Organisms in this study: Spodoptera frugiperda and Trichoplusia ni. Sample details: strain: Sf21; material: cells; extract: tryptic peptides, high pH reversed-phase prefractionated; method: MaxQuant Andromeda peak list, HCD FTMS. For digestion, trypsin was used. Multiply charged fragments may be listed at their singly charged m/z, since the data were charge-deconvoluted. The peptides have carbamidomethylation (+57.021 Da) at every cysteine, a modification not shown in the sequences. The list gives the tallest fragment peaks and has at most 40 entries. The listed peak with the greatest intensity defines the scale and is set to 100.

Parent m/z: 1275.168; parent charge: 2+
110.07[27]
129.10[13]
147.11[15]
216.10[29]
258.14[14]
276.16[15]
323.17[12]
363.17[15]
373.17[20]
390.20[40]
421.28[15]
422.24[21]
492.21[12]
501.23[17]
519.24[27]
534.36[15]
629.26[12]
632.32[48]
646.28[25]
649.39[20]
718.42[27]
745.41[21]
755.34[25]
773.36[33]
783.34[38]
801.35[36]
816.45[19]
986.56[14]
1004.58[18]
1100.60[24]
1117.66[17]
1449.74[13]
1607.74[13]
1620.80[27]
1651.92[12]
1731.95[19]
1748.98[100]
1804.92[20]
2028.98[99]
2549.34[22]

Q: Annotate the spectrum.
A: 147.11 y1 +K; 276.16 y2 +E; 390.20 y3 +N; 519.24 y4 +E; 632.32 y5 +L; 745.41 y6 +I; 816.45 y7 +A; 986.56 y9 +GL; 1100.60 y10 +N; 1651.92 y15; 1748.98 y16 +P; 216.10 b2 +TN; 363.17 b3 +F; 492.21 b4 +E; 801.35 b7 +ATH; 1449.74 b13; 1620.80 b15 +NG; 1804.92 b17 +LA; 129.10 y1-H2O; 258.14 y2-H2O; 373.17 y3-NH3; 501.23 y4-H2O; 1731.95 y16-NH3; 646.28 b6-H2O; 783.34 b7-H2O; 773.36 a7; 2549.34 parent; 421.28 int. PPIL; 534.36 int. PPILI; 649.39 int. PPILID; 110.07 immonium H

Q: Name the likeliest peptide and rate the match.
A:
  TNFEATHPPILIDNGLAILENEK, 0.99

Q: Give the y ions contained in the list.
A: y1, y2, y3, y4, y5, y6, y7, y9, y10, y15 and y16.

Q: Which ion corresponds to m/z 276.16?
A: The ion observed at m/z 276.16 is y2. It represents the last 2 residues (EK), charge 1+.